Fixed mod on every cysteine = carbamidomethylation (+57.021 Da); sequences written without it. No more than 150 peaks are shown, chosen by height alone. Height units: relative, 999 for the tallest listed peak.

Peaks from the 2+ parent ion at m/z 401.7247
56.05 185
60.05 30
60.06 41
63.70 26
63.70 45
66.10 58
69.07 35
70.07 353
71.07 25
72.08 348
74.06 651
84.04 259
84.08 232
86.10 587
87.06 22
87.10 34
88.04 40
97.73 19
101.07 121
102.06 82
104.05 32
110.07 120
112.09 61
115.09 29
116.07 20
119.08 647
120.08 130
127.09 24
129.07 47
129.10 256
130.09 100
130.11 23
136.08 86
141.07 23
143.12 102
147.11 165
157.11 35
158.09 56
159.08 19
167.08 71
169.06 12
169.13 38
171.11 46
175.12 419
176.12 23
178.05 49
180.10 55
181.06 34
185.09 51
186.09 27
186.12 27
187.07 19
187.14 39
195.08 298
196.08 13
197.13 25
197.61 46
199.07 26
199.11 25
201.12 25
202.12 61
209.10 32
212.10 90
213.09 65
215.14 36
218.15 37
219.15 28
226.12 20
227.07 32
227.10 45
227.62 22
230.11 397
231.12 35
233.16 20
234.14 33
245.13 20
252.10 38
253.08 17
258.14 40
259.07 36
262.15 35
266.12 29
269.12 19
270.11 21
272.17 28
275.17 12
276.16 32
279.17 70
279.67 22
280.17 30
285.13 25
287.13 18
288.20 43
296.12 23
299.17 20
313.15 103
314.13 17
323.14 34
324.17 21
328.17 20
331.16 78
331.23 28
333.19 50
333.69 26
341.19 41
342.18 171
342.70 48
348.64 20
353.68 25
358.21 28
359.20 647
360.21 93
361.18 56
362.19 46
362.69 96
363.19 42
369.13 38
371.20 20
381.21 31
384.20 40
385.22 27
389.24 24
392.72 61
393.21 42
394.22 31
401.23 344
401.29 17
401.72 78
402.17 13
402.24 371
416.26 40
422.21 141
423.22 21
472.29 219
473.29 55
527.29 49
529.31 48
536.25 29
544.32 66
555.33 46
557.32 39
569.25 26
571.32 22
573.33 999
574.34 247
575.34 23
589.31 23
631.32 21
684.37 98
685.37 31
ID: TQTLPSR
Match confidence: 99%
Modifications: none; Calculated mass: 801.4345 Da; Mass error: +0.5 ppm; Share of listed intensity explained: 50%; Cleavages seen: 5 of 6; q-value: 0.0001; Organism: Mus musculus; Residues the ladder does not order: T1-Q2
Ion assignments:
* 60.05 = imm(S)
* 70.07 = imm(P)
* 71.07 = imm(P) isotope
* 74.06 = a1
* 84.04 = imm(Q-NH3)
* 86.10 = imm(L/I)
* 87.10 = imm(L/I) isotope
* 101.07 = imm(Q)
* 112.09 = imm(R-NH3)
* 157.11 = y1-H2O
* 158.09 = y1-NH3
* 167.08 = internal-PS-H2O
* 175.12 = y1
* 176.12 = y1 isotope
* 185.09 = internal-PS
* 187.14 = internal-TL-CO
* 197.13 = internal-TL-H2O
* 202.12 = a2
* 212.10 = b2-H2O
* 213.09 = b2-NH3
* 215.14 = internal-TL
* 230.11 = b2
* 231.12 = b2 isotope
* 245.13 = y2-NH3
* 262.15 = y2
* 313.15 = b3-H2O
* 314.13 = b3-NH3
* 331.16 = b3
* 341.19 = y3-H2O
* 342.18 = y3-NH3
* 359.20 = y3
* 360.21 = y3 isotope
* 392.72 = precursor-H2O 2+
* 393.21 = precursor-NH3 2+
* 401.72 = precursor 2+
* 472.29 = y4
* 473.29 = y4 isotope
* 555.33 = y5-H2O
* 573.33 = y5
* 574.34 = y5 isotope
* 575.34 = y5 2nd isotope
* 684.37 = y6-NH3
* 685.37 = y6-NH3 isotope

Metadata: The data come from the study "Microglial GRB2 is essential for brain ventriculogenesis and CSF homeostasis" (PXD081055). Sampled organism(s): Mus musculus. Sample details: material: whole brain; genotype: wild type (Grb2 fl/fl control). Digestion was done with trypsin. MS2 spectra: HCD, acquired on Q Exactive Plus.